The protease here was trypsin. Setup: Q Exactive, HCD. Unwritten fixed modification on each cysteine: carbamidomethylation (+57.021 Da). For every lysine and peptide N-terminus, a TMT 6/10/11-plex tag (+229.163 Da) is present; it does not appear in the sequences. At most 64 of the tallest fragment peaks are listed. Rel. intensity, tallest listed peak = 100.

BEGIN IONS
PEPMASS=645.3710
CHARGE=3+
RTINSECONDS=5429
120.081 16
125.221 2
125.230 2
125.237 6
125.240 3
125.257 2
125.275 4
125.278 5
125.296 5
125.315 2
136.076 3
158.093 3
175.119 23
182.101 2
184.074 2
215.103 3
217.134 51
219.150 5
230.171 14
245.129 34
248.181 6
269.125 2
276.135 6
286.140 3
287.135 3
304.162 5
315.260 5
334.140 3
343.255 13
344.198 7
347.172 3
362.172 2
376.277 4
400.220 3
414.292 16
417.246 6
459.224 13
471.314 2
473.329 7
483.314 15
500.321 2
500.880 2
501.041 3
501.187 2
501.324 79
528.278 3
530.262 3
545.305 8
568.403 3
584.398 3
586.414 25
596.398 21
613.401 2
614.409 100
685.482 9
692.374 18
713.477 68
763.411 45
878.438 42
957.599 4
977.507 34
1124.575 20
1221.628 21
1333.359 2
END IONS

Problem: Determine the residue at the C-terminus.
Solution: Residue: arginine (R).

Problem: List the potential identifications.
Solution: LASLVPFVDAFQLER
Match probability: 0.99

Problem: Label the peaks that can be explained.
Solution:
120.08 → imm F
158.09 → y1-NH3+
175.12 → y1+
215.10 → int. VD
217.13 → int. PF-CO
230.17 → cleaved tag
245.13 → int. PF
276.14 → int. FQ
286.14 → int. VDA
287.14 → y2-NH3+
304.16 → y2+
315.26 → a1+
334.14 → int. DAF
343.26 → b1+
344.20 → int. VPF
347.17 → int. AFQ
362.17 → int. FVD
400.22 → y3-NH3+
414.29 → b2+
417.25 → y3+
459.22 → int. PFVD
473.33 → a3+
483.31 → b3-H2O+
501.32 → b3+
528.28 → y4-NH3+
530.26 → int. PFVDA
545.31 → y4+
586.41 → a4+
596.40 → b4-H2O+
614.41 → b4+
685.48 → a5+
692.37 → y5+
713.48 → b5+
763.41 → y6+
878.44 → y7+
957.60 → b7+
977.51 → y8+
1124.58 → y9+
1221.63 → y10+

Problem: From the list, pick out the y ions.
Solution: y1, y2, y3, y4, y5, y6, y7, y8, y9 and y10.

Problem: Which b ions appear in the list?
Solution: b1, b2, b3, b4, b5 and b7.

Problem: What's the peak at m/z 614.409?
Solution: m/z 614.409, ion b4+, the first 4 residues (LASL), charge 1+.

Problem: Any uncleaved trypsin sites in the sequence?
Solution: Count: 0.